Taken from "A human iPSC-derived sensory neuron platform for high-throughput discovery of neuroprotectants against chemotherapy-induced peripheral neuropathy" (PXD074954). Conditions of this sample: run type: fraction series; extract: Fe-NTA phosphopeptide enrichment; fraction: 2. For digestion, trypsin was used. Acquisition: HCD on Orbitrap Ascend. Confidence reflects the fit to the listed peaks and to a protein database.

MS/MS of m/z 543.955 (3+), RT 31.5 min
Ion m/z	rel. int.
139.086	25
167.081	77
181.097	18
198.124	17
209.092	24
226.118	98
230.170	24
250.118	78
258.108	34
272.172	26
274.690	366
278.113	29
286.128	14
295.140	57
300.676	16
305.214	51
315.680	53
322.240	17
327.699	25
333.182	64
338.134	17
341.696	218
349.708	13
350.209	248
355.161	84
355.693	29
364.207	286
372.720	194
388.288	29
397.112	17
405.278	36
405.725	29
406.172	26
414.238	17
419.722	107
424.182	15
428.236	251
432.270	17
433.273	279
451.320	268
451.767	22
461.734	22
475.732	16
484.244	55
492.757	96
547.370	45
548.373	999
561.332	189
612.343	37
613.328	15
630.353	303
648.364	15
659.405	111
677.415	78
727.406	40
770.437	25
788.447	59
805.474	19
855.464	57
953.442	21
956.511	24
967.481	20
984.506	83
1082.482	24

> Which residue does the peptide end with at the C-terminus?
Lysine [K].

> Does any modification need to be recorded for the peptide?
Yes, as follows: a TMTpro tag on the N-terminus, phosphorylation on S3 and a TMTpro tag on K8.

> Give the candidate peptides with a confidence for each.
[TMTpro]-QQS[Phospho]PQEPK[TMTpro] (almost certain)

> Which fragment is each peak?
y(1) at 451.320 | y(2) at 548.373 | y(2) 2+ at 274.690 | y(3) at 677.415 | y(4) at 805.474 | y(5) 2+ at 451.767 | b(1) at 433.273 | b(2) at 561.332 | b(5) at 953.442 | b(6) at 1082.482 | y(3)-H2O at 659.405 | y(4)-NH3 at 788.447 | b(3)-H3PO4 at 630.353 | b(4)-H3PO4 at 727.406 | b(5)-H3PO4 at 855.464 | b(6)-H3PO4 at 984.506 | a(1) at 405.278 | int(PQ-CO) at 198.124 | int(PQ) at 226.118 | int(QE) at 258.108 | int(PQE) at 355.161 | cleaved tag at 305.214